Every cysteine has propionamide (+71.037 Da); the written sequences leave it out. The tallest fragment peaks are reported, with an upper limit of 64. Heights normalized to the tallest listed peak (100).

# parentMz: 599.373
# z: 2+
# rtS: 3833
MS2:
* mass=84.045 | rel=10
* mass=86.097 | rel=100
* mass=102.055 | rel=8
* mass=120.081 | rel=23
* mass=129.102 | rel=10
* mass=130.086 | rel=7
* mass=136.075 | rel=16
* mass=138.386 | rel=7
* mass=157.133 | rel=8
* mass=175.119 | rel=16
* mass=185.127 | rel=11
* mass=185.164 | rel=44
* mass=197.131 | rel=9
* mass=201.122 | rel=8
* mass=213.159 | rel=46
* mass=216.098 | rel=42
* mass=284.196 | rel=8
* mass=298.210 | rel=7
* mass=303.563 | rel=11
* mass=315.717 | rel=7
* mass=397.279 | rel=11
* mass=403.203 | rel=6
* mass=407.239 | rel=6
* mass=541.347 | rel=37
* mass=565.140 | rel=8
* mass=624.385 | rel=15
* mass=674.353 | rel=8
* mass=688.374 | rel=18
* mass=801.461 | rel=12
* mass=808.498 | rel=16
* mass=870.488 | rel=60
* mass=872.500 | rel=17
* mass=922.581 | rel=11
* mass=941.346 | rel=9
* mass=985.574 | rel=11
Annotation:
175.119,y1 +R
541.347,y5
688.374,y6 +M[Oxidation]
801.461,y7 +L
872.500,y8 +A
985.574,y9 +I
213.159,b2 +LV
397.279,b4 +IA
624.385,y6-64
808.498,y8-64
185.164,a2
157.133,IA-28 internal
185.127,IA internal
284.196,VIA internal
298.210,IAL internal
86.097,immonium L/I
Putative peptide: LVIALM[Oxidation]PVGLR, probability 99%
PTMs: oxidation on M6
Bond coverage: 6 of 10
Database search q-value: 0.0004
Protein match: Sodium/mannose cotransporter SLC5A10 (SLC5A9, A0A3Q1M130)
Position in protein: 397-407
Residues the ladder does not order: L1-V2, P7-L10

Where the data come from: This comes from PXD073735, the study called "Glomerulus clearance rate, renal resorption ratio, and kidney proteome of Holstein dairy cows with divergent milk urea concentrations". Biological source: Bos taurus. Protein digestion was performed with trypsin. For these measurements the instrument was Q Exactive HF.